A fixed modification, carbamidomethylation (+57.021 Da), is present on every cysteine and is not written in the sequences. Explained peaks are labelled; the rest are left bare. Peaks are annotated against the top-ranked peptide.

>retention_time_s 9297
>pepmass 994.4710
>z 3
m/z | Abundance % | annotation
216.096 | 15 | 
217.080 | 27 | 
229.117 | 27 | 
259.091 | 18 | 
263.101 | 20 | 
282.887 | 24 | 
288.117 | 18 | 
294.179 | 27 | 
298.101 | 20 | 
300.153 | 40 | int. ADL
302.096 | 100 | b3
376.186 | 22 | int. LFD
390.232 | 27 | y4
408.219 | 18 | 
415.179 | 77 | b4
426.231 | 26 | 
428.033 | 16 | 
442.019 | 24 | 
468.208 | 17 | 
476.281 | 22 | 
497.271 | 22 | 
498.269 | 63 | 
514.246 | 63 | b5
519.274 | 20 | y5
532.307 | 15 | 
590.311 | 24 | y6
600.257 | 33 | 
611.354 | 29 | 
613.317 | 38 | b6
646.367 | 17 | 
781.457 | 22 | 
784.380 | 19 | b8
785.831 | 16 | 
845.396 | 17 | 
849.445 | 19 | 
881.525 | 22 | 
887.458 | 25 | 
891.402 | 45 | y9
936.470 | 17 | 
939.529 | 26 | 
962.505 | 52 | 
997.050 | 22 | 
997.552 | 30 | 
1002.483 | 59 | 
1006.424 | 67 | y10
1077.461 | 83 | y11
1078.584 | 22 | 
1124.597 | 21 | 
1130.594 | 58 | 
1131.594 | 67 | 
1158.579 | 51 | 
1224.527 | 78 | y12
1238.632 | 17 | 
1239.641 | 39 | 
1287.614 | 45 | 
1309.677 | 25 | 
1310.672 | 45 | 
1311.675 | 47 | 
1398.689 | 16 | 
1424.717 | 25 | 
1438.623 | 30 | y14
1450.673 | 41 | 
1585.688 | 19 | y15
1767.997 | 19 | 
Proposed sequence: DADLVVNGEALDALFDVFADGDEAETAAK
Estimated probability: 99%
Other possibilities: none close
Mods: none | Calculated monoisotopic mass: 2980.3826 Da | Bond coverage: 14 of 28 | Protein: HEAT repeat containing 3 (HEATR3, A0A671X797) | Protein positions: 593-621 | Taxon: Sparus aurata | Measured neutral mass: 2980.391 Da
Probable co-eluting peptide: TLSSSTQASIEIDSLYEGVDFYTSITR (3+, m/z 995.15): y4 476.281, y7 887.458, y8 1002.483, y11 1287.614, y12 1450.673

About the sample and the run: Organism(s): Sparus aurata. Conditions of this sample: material: skin mucus; treatment: hypoxia. Cleavage enzyme: trypsin. Instrument of acquisition: Q Exactive.